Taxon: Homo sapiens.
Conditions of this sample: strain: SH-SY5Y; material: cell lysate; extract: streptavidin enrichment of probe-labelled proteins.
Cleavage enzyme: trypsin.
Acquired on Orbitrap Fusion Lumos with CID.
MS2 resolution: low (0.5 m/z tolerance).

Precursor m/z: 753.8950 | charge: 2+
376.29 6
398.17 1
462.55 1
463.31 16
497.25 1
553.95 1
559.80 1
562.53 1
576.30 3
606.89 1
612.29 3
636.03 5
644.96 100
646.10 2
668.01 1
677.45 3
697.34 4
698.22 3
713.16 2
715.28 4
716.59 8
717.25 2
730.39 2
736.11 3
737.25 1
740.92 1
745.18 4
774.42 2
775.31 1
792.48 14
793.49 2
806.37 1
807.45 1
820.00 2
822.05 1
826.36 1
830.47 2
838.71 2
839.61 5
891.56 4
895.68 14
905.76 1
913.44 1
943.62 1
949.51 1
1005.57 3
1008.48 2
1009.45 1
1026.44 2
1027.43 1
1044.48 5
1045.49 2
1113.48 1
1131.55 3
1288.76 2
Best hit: SMPWNVDTLSK(+229.16) [secure]
Cleavages seen: 8 of 10
Organism: Homo sapiens
Measured neutral mass: 1505.775 Da
Ions assigned: 376.29 is y(1), 463.31 is y(2), 576.30 is y(3), 677.45 is y(4), 792.48 is y(5), 891.56 is y(6), 1005.57 is y(7), 644.96 is y(9)^2, 715.28 is b(6), 1044.48 is b(9), 1131.55 is b(10), 774.42 is y(5)-18, 636.03 is y(9)-18^2, 697.34 is b(6)-18, 793.49 is y(5) M+1, 1045.49 is b(9) M+1